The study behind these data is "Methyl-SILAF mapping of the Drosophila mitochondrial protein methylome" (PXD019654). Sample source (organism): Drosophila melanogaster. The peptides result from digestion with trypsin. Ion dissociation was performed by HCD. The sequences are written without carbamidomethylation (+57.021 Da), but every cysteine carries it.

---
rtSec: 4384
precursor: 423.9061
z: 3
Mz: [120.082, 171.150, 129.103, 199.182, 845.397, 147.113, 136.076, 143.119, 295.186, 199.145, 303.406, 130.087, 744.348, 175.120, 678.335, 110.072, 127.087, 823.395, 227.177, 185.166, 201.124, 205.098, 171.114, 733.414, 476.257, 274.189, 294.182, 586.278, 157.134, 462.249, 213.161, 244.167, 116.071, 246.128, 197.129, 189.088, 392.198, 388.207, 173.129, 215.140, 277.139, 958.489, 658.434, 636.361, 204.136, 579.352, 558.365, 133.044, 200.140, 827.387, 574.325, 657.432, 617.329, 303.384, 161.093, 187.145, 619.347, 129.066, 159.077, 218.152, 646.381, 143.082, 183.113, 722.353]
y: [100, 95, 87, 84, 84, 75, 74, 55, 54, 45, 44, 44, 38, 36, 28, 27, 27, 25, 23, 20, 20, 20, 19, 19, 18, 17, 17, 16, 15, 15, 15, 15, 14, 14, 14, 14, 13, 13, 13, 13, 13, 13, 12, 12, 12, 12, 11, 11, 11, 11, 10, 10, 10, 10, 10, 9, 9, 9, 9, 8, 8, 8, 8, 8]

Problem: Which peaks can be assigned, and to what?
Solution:
imm H: 110.072
y1-H2O: 129.103
y1-NH3: 130.087
y1: 147.113
a2: 171.150
b2: 199.145
y2: 204.136
y4: 392.198
y6: 586.278
y8: 744.348
y9-H2O: 827.387
y9: 845.397
y10: 958.489

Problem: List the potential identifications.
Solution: VVLITGTGHGMGK
Match confidence: 99%
Alternative assignments: none

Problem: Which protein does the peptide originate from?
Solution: Short-chain dehydrogenase/reductase 3 (Ldsdh1, Q8SWZ9), residues 60 to 72.